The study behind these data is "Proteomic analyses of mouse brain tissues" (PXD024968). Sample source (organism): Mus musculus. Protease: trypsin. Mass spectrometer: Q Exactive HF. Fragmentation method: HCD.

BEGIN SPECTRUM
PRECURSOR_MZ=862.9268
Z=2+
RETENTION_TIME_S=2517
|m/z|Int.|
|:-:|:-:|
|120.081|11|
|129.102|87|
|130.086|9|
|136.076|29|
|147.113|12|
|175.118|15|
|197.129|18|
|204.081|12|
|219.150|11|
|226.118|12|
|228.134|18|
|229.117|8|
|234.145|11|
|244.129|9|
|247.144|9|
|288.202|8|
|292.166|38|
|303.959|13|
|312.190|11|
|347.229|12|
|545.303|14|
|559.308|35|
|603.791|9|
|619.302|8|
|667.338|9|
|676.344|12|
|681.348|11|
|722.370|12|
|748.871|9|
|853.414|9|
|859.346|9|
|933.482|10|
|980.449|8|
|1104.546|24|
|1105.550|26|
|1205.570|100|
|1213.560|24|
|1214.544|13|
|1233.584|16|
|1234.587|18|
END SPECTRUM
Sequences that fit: {"LN[Deamidated]YKPQEEYPDLSK": "55%", "LNYKPQEEYPDLSK at M+1": "40%"}
The extra dalton could be deamidation or an isotope peak.
Protein: Creatine kinase M-type (Ckm, P07310); Protein positions: 12-25; Protein's organism: Mus musculus
Peaks accounted for for the first candidate: 1205.570 y10; 129.102 y1-H2O; 559.308 y5; 136.076 imm. Y; 147.113 y1; 722.370 y6; 347.229 y3; 234.145 y2; 667.338 y11++; 748.871 y12++; 130.086 y1-NH3; 980.449 y8; 229.117 b2